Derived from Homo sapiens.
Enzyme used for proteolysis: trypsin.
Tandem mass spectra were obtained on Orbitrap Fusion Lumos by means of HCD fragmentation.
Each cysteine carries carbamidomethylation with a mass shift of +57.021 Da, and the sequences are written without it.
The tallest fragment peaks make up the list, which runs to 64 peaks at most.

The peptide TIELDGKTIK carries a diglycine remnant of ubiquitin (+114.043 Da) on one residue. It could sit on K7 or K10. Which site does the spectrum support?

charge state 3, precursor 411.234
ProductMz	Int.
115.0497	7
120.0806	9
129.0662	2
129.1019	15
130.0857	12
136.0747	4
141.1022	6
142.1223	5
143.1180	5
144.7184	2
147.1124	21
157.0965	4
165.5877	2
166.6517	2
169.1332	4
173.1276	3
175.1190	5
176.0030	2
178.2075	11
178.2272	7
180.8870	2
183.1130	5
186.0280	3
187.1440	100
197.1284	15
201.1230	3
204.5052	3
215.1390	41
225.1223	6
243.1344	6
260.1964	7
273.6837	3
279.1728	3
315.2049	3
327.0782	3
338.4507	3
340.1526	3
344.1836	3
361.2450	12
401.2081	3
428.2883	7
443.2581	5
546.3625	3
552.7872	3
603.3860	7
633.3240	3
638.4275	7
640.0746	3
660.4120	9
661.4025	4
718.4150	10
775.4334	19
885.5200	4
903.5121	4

Modified at K7: TIELDGK(gg)TIK. Placement on K7 fits y1 at 147.1124, y2 at 260.1964 and y3 at 361.2450; placement on K10 does not.

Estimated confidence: 0.99
Assignments: y1-H2O at 129.1019, y1-NH3 at 130.0857, y1 at 147.1124, a2 at 187.1440, b2-H2O at 197.1284, b2 at 215.1390, int. IE-H2O at 225.1223, int. IE at 243.1344, y2 at 260.1964, b3 at 344.1836, y3 at 361.2450, y4 at 603.3860, y5 at 660.4120, y6 at 775.4334